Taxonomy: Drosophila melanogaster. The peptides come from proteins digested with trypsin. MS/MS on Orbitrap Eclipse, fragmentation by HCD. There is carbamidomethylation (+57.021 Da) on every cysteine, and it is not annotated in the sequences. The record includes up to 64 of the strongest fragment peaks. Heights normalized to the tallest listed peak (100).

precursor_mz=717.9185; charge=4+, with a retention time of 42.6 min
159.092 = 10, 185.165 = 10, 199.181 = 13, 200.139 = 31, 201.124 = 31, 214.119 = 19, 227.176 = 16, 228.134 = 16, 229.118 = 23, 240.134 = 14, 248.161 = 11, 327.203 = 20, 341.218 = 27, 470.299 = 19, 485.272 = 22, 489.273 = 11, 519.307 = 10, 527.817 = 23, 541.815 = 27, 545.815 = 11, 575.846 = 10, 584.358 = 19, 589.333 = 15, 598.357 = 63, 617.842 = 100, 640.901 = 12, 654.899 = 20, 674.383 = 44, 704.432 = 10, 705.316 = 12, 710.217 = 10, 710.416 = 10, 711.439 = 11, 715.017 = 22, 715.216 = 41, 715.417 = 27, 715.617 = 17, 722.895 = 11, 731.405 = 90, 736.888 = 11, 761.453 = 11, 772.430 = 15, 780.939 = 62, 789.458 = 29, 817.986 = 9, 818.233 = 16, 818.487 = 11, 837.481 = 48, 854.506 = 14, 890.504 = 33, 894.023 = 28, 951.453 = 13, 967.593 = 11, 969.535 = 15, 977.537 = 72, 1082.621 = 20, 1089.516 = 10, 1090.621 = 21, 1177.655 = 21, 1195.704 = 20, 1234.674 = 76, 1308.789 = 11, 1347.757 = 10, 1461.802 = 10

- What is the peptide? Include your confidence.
  1) VEKLQKNEILLVNIGSLSTGGRISATK - very strong

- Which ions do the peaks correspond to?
  - 248.161: y2
- 789.458: y8
- 890.504: y9
- 977.537: y10
- 489.273: y10 2+
- 1090.621: y11
- 545.815: y11 2+
- 1177.655: y12
- 589.333: y12 2+
- 1234.674: y13
- 617.842: y13 2+
- 1347.757: y14
- 674.383: y14 2+
- 1461.802: y15
- 731.405: y15 2+
- 780.939: y16 2+
- 837.481: y17 2+
- 894.023: y18 2+
- 229.118: b2
- 470.299: b4
- 598.357: b5
- 969.535: b8
- 485.272: b8 2+
- 1082.621: b9
- 541.815: b9 2+
- 1195.704: b10
- 1308.789: b11
- 654.899: b11 2+
- 704.432: b12 2+
- 761.453: b13 2+
- 715.417: y7-NH3
- 772.430: y8-NH3
- 722.895: y15-NH3 2+
- 201.124: a2
- 199.181: int(IL-CO)
- 200.139: int(NI-CO)
- 214.119: int(VN)
- 227.176: int(IL)
- 228.134: int(NI)
- 327.203: int(LVN)

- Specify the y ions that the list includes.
  y2, y8, y9, y10, y11, y12, y13, y14, y15, y16, y17 and y18.

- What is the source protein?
  Eukaryotic translation initiation factor 2 subunit 3 (eIF2gamma, Q24208), residues 394 to 420.